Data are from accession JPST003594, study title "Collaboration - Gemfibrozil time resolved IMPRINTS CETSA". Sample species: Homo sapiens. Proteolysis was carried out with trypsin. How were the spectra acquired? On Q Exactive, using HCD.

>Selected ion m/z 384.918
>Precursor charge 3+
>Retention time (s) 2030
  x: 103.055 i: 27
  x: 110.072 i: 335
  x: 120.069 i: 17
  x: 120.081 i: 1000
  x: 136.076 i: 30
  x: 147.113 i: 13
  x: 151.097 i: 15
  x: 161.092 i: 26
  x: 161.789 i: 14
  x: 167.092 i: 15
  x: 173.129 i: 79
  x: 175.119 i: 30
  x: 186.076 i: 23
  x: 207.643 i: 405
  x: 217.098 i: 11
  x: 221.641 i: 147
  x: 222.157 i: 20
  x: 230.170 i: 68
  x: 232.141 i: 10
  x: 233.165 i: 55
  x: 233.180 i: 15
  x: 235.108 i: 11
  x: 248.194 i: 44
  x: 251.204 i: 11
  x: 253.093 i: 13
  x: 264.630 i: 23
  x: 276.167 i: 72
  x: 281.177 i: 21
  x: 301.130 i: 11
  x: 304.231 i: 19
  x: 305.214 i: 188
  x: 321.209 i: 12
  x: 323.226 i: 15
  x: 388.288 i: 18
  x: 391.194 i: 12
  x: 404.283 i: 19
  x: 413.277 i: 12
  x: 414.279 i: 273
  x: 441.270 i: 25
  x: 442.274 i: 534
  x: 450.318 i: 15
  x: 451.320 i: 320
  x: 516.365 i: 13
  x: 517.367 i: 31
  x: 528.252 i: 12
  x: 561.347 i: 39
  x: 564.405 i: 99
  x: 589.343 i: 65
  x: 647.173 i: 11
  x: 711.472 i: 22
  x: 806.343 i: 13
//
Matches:
1) LRATFLK[+304.2071] - medium
Explained peaks:
* 451.320 = y(1)
* 564.405 = y(2)
* 711.472 = y(3)
* 442.274 = b(4)
* 221.641 = b(4)(2+)
* 589.343 = b(5)
* 414.279 = a(4)
* 561.347 = a(5)
* 120.081 = immonium F
* 305.214 = whole tag